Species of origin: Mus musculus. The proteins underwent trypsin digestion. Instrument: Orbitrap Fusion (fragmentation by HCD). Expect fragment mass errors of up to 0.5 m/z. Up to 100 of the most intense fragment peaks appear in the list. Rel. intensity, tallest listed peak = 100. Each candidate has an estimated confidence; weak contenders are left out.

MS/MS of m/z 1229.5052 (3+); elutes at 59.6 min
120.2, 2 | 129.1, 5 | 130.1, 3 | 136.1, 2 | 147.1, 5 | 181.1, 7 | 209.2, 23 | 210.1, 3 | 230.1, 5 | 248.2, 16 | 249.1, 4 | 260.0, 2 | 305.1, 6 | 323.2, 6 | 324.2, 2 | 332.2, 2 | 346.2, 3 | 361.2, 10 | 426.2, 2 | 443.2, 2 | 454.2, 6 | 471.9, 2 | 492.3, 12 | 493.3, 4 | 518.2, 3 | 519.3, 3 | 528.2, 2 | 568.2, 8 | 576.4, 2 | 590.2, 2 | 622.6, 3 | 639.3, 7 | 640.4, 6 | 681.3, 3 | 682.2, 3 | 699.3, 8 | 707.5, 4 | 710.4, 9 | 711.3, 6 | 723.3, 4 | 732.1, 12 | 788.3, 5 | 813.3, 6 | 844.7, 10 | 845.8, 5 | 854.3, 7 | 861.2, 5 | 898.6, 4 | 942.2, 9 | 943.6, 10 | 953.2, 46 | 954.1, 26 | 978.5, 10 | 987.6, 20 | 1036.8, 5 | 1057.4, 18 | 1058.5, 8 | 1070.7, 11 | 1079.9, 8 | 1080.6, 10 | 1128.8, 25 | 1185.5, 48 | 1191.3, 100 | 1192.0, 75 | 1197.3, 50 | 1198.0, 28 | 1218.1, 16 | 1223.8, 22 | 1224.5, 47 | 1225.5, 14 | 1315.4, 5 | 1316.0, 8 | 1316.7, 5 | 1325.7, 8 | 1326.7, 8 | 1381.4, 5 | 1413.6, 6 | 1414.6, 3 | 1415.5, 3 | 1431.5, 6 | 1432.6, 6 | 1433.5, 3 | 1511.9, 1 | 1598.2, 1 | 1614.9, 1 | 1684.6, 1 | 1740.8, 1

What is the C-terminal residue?
It is lysine (K).

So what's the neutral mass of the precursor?
The calculation (m/z − 1.00728) × 3 returns 3685.494 Da.

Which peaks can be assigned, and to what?
y1	147.1
y2	248.2
y3	361.2
y4	492.3
y5	639.3
y6	710.4
y11	1224.5
y12	1325.7
y13^2+	732.1
y17^2+	953.2
y18^2+	1036.8
y20^2+	1128.8
y24^2+	1316.0
b2	209.2
b3	323.2
b4	454.2
b5	568.2
b6	699.3
b7	813.3
b8	942.2
b9	1057.4
b13	1431.5
y1-H2O	129.1
y2-H2O	230.1
y18-H3PO4^2+	987.6
b3-H2O	305.1
b6-H2O	681.3
b13-H2O	1413.6
b16-H3PO4	1684.6
b25-H3PO4^2+	1326.7
b30-H3PO4^2+	1614.9
a4	426.2
y19^2+ or y20-H3PO4^2+	1079.9
parent-H3PO4^3+	1197.3
parent-H2O^3+	1223.8
imm(F)	120.2
y4 isotope	493.3
y6 isotope	711.3
b9 isotope	1058.5
y11 isotope	1225.5

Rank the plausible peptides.
1. HANMNMNEDGESTPSS(ph)PSEEHTATDNIAFMITK (strong)
2. HANMNMNEDGESTPS(ph)SPSEEHTATDNIAFMITK (very weak)
These differ only in where the modification sits.

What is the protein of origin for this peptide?
Sickle tail protein (Skt, A2AQ25), residues 1362 to 1394 (shared; other genes: 1).

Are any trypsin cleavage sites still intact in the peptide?
No site was missed.

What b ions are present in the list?
b2, b3, b4, b5, b6, b7, b8, b9 and b13.

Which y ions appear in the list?
y1, y2, y3, y4, y5, y6, y11, y12, y13, y17, y18, y20 and y24.